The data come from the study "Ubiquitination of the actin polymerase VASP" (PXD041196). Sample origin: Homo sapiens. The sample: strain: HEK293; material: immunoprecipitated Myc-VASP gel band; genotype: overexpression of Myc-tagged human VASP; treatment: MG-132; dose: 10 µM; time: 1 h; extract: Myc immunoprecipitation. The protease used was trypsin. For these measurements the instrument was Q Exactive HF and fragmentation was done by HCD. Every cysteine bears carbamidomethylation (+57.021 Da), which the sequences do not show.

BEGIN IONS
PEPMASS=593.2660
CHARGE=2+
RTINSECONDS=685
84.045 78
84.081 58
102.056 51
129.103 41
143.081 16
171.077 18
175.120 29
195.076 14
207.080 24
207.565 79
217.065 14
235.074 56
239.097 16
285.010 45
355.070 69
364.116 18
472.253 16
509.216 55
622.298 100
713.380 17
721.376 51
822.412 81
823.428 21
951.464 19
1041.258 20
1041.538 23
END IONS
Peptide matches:
1) M(ox)SETVICSSR: 99%
Chemical formula: C45H80N14O19S2 | Monoisotopic mass: 1184.5166 Da | Error: +0.7 ppm | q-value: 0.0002 | Measured neutral mass: 1184.517 Da
Interpreted peaks: y1 +R at 175.120, y4 +CSS at 509.216, y5 +I at 622.298, y6 +V at 721.376, y7 +T at 822.412, y8 +E at 951.464, b2 +M(ox)S at 235.074, b3 +E at 364.116, b2-64 at 171.077, b2-18 at 217.065, a2 at 207.080, imm. E-18 at 84.045, imm. E at 102.056